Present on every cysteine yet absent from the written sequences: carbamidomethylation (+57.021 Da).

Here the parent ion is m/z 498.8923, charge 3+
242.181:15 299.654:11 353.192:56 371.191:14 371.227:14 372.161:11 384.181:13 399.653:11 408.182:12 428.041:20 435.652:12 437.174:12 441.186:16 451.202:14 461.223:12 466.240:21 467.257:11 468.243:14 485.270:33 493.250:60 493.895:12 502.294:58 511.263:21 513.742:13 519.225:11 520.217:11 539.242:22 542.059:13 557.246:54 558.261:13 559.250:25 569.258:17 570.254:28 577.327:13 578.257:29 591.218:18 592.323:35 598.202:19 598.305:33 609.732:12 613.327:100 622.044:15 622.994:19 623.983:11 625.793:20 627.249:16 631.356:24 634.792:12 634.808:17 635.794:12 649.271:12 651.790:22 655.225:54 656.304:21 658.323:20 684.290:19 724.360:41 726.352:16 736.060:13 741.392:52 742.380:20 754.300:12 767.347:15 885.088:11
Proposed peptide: KLEGGQQVGM[Oxidation]HS[Phospho]K
Est. probability: 99%
Modified residues: oxidation on M10 and phosphorylation on S12
Chemical formula: C58H100N19O23PS
Error: -9.8 ppm
Share of listed intensity explained: 42%
Order not shown by the fragments: K1-L2, M10-K13
Labelled peaks:
* 598.202 = y4
* 655.225 = y5 +G
* 754.300 = y6 +V
* 627.249 = y11^2
* 371.227 = b3 +KLE
* 485.270 = b5 +GG
* 613.327 = b6 +Q
* 741.392 = b7 +Q
* 353.192 = y3-98
* 557.246 = y5-98
* 513.742 = y10-98^2
* 578.257 = y11-98^2
* 634.808 = y12-98^2
* 467.257 = b5-18
* 468.243 = b5-17
* 724.360 = b7-17
* 625.793 = b12-98^2
* 466.240 = prec-98^3
* 441.186 = internal-VGM[Oxidation]H

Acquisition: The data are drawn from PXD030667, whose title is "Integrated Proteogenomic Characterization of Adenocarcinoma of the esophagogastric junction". Origin (species): Homo sapiens. The sample was digested using trypsin. The instrument used was autoflex.